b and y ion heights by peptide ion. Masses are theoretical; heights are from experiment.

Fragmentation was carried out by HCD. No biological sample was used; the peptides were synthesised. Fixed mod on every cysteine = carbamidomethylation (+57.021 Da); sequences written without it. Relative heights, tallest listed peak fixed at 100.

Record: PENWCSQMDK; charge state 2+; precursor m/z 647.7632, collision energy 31
147.11, Intensität 27 (y1)
227.10, Intensität 74 (b2)
262.14, Intensität 29 (y2)
341.15, Intensität 56 (b3)
393.18, Intensität 21 (y3)
521.24, Intensität 11 (y4)
527.22, Intensität 13 (b4)
608.27, Intensität 44 (y5)
768.30, Intensität 64 (y6)
774.29, Intensität 3 (b6)
954.38, Intensität 50 (y7)
1068.42, Intensität 100 (y8)
1197.47, Intensität 45 (y9)

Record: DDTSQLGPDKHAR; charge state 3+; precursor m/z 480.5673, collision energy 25
175.12, Intensität 1 (y1)
192.11, Intensität 1 (y3++)
231.06, Intensität 26 (b2)
256.16, Intensität 2 (y4++)
332.11, Intensität 6 (b3)
362.20, Intensität 5 (y6++)
383.21, Intensität 3 (y3)
390.71, Intensität 26 (y7++)
447.25, Intensität 19 (y8++)
511.28, Intensität 15 (y9++)
554.80, Intensität 62 (y10++)
605.32, Intensität 100 (y11++)
660.28, Intensität 1 (b6)
662.83, Intensität 8 (y12++)
723.39, Intensität 2 (y6)
780.41, Intensität 5 (y7)
893.50, Intensität 2 (y8)

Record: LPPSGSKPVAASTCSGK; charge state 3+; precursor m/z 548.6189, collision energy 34
147.11, Intensität 85 (y1)
204.13, Intensität 100 (y2)
211.14, Intensität 26 (b2)
291.17, Intensität 23 (y3)
710.31, Intensität 28 (y7)
717.36, Intensität 55 (y15++)
781.35, Intensität 37 (y8)
977.47, Intensität 57 (y10)

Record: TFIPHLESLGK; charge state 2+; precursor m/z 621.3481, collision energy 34
147.11, Intensität 80 (y1)
204.13, Intensität 13 (y2)
249.12, Intensität 100 (b2)
392.22, Intensität 20 (y7++)
404.25, Intensität 14 (y4)
440.75, Intensität 23 (y8++)
646.38, Intensität 22 (y6)
783.44, Intensität 11 (y7)
880.49, Intensität 68 (y8)

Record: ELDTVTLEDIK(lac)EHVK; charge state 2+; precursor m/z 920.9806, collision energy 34
147.11, Intensität 22 (y1)
243.13, Intensität 11 (b2)
246.18, Intensität 4 (y2)
358.16, Intensität 13 (b3)
383.24, Intensität 29 (y3)
459.21, Intensität 23 (b4)
512.28, Intensität 20 (y4)
535.28, Intensität 3 (y8++)
558.28, Intensität 9 (b5)
591.82, Intensität 2 (y9++)
642.35, Intensität 1 (y10++)
659.32, Intensität 5 (b6)
712.40, Intensität 23 (y5)
772.41, Intensität 4 (b7)
825.48, Intensität 22 (y6)
901.45, Intensität 4 (b8)
940.51, Intensität 29 (y7)
1069.55, Intensität 48 (y8)
1182.64, Intensität 38 (y9)
1283.68, Intensität 100 (y10)
1382.75, Intensität 18 (y11)
1483.80, Intensität 8 (y12)
1598.83, Intensität 8 (y13)

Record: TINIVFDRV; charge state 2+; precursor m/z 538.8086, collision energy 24
215.14, Intensität 32 (b2)
274.19, Intensität 2 (y2)
329.18, Intensität 29 (b3)
389.21, Intensität 4 (y3)
431.74, Intensität 6 (y7++)
442.27, Intensität 15 (b4)
480.27, Intensität 2 (b8++)
488.28, Intensität 1 (y8++)
536.28, Intensität 31 (y4)
541.33, Intensität 4 (b5)
635.35, Intensität 63 (y5)
748.44, Intensität 18 (y6)
862.48, Intensität 100 (y7)

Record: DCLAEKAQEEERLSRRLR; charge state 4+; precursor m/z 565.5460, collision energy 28
175.12, Intensität 17 (y1)
276.06, Intensität 30 (b2)
362.56, Intensität 4 (y8+++)
389.15, Intensität 9 (b3)
405.57, Intensität 4 (y9+++)
448.59, Intensität 2 (y10+++)
458.71, Intensität 9 (b8++)
460.19, Intensität 4 (b4)
491.27, Intensität 7 (y11+++)
514.95, Intensität 9 (y12+++)
523.23, Intensität 7 (b9++)
557.65, Intensität 24 (y13+++)
600.67, Intensität 30 (y14+++)
624.35, Intensität 100 (y15+++)
662.04, Intensität 87 (y16+++)
672.38, Intensität 20 (y10++)
695.69, Intensität 9 (b17+++)
715.38, Intensität 4 (y17+++)
916.42, Intensität 2 (b8)

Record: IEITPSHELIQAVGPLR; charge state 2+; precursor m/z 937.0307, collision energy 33
175.12, Intensität 13 (y1)
243.13, Intensität 70 (b2)
356.22, Intensität 16 (b3)
385.26, Intensität 5 (y3)
442.28, Intensität 21 (y4)
457.27, Intensität 11 (b4)
541.35, Intensität 9 (y5)
612.38, Intensität 17 (y6)
616.86, Intensität 19 (y11++)
641.35, Intensität 1 (b6)
660.38, Intensität 7 (y12++)
708.90, Intensität 43 (y13++)
740.44, Intensität 31 (y7)
759.43, Intensität 18 (y14++)
778.41, Intensität 5 (b7)
815.97, Intensität 5 (y15++)
853.53, Intensität 28 (y8)
880.49, Intensität 4 (y16++)
907.45, Intensität 7 (b8)
966.61, Intensität 36 (y9)
1020.54, Intensität 4 (b9)
1095.65, Intensität 43 (y10)
1133.62, Intensität 4 (b10)
1232.71, Intensität 17 (y11)
1261.68, Intensität 3 (b11)
1319.74, Intensität 17 (y12)
1332.72, Intensität 3 (b12)
1416.80, Intensität 100 (y13)
1431.78, Intensität 2 (b13)
1517.84, Intensität 14 (y14)
1630.93, Intensität 4 (y15)